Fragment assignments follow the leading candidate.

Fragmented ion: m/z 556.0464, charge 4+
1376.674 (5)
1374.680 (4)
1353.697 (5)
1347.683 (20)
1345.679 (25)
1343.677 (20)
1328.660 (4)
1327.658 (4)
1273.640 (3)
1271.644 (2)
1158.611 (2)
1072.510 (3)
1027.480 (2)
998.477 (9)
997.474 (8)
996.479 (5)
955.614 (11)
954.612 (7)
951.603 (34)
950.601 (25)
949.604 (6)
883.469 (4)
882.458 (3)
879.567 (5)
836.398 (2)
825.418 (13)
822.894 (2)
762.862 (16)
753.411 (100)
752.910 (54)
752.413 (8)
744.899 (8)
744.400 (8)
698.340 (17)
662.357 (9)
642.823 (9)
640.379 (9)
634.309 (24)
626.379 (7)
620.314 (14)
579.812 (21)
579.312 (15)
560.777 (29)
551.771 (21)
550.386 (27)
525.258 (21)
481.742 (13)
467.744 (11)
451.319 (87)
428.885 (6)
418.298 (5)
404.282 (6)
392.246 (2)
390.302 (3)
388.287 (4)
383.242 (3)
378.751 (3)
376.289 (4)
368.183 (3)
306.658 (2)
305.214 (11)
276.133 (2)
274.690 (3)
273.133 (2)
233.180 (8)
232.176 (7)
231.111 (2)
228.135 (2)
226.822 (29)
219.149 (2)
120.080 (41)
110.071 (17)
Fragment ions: 110.071 [Imm-H], 120.080 [Imm-F], 305.214 [whole tag], 451.319 [y1], 481.742 [b5^2+], 525.258 [b6^2+], 550.386 [y2], 551.771 [b7-H2O^2+], 560.777 [b7^2+], 634.309 [b8^2+], 662.357 [b3], 698.340 [b9^2+], 762.862 [b10^2+], 825.418 [b4], 836.398 [b11^2+]
Interpretation: [TMTpro]-YGHYHSAFQEFVK[TMTpro] (99%)
Bonds covered: 10 of 12
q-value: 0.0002
Measured neutral mass: 2220.156 Da
Residues the ladder does not order: Y1-H3

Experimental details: Digestion protease: trypsin. Instrument used: Orbitrap Fusion Lumos.